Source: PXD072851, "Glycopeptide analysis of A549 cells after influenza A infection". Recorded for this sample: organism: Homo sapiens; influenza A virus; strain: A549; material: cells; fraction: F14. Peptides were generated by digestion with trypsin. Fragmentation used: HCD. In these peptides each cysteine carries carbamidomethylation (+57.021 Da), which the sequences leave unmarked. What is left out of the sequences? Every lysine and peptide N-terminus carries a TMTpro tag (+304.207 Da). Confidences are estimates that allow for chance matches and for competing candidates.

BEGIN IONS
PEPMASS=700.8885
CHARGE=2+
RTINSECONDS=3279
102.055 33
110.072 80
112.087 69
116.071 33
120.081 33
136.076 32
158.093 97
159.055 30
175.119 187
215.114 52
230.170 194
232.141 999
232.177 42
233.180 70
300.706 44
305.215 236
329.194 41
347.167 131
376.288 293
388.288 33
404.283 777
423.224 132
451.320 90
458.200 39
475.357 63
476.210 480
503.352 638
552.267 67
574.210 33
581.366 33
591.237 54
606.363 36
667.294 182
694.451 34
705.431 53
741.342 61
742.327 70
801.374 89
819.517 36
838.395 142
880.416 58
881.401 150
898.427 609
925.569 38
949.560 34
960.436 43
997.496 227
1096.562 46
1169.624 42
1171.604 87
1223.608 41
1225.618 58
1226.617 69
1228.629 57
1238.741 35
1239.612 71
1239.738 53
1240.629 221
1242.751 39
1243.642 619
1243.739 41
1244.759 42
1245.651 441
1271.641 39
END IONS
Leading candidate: VVPPLDEDGR
How sure: confident, 99%
PTMs: only the fixed ones
Calculated mass: 1399.7632 Da
Bonds covered: 8 of 9
Protein's organism: Homo sapiens
Precursor neutral mass: 1399.762 Da
Order not fixed by the main ion series: P4-L5
Annotated peaks:
m/z 102.055: Imm-E
m/z 112.087: Imm-R-NH3
m/z 158.093: y1-NH3
m/z 175.119: y1
m/z 215.114: y2-NH3
m/z 232.141: y2
m/z 305.215: whole tag
m/z 347.167: y3
m/z 376.288: a1
m/z 404.283: b1
m/z 423.224: int(PPLD)
m/z 458.200: y4-H2O
m/z 475.357: a2
m/z 476.210: y4
m/z 503.352: b2
m/z 552.267: int(PPLDE)
m/z 574.210: y5-NH3
m/z 591.237: y5
m/z 667.294: int(PPLDED)
m/z 801.374: y7
m/z 880.416: y8-H2O
m/z 881.401: y8-NH3
m/z 898.427: y8
m/z 925.569: b6
m/z 997.496: y9